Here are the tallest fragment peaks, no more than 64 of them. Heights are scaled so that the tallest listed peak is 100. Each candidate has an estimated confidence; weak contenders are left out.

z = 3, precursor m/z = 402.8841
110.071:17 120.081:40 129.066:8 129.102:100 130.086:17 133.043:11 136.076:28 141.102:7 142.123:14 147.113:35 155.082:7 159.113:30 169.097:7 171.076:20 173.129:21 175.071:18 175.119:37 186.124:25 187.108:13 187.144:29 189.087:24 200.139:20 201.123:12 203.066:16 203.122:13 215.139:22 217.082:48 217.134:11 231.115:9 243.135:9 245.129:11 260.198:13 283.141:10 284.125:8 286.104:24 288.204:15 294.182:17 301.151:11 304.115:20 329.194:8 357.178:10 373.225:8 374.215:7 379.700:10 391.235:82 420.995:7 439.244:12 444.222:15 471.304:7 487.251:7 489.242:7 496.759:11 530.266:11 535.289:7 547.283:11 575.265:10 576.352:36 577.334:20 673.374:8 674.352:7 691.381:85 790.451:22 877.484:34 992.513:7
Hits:
1. ITDSVDGKPFK | 0.99
Chemical formula: C54H87N13O18; Calculated mass: 1205.6292 Da; Precursor error: +1.0 ppm; Bond coverage: 9 of 10; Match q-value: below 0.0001; Observed mass: 1205.630 Da; Residues the ladder does not order: G7-K8
Peaks accounted for:
110.071 17 unassigned
120.081 40 imm F
129.066 8 unassigned
129.102 100 y1-H2O
130.086 17 y1-NH3
133.043 11 unassigned
136.076 28 unassigned
141.102 7 unassigned
142.123 14 unassigned
147.113 35 y1
155.082 7 unassigned
159.113 30 unassigned
169.097 7 unassigned
171.076 20 unassigned
173.129 21 unassigned
175.071 18 unassigned
175.119 37 unassigned
186.124 25 unassigned
187.108 13 unassigned
187.144 29 a2
189.087 24 unassigned
200.139 20 unassigned
201.123 12 unassigned
203.066 16 unassigned
203.122 13 unassigned
215.139 22 b2
217.082 48 unassigned
217.134 11 unassigned
231.115 9 unassigned
243.135 9 unassigned
245.129 11 unassigned
260.198 13 unassigned
283.141 10 unassigned
284.125 8 unassigned
286.104 24 int. TDS-H2O
288.204 15 unassigned
294.182 17 y2
301.151 11 int. DGK
304.115 20 int. TDS
329.194 8 unassigned
357.178 10 unassigned
373.225 8 y3-H2O
374.215 7 unassigned
379.700 10 unassigned
391.235 82 y3
420.995 7 unassigned
439.244 12 y8++
444.222 15 unassigned
471.304 7 unassigned
487.251 7 unassigned
489.242 7 unassigned
496.759 11 y9++
530.266 11 unassigned
535.289 7 unassigned
547.283 11 y10++
575.265 10 unassigned
576.352 36 y5
577.334 20 unassigned
673.374 8 y6-H2O
674.352 7 y6-NH3
691.381 85 y6
790.451 22 y7
877.484 34 y8
992.513 7 y9

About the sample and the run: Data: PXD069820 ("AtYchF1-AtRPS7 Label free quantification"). The sample comes from Arabidopsis thaliana. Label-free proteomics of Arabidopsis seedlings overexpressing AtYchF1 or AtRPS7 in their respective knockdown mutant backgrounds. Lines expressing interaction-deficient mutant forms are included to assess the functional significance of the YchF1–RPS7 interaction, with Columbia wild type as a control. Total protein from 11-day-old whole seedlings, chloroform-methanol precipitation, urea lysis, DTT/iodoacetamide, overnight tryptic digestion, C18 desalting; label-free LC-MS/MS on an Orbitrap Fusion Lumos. Proteins were subjected to digestion with trypsin. Spectra were acquired by HCD fragmentation; the instrument was Orbitrap Fusion Lumos.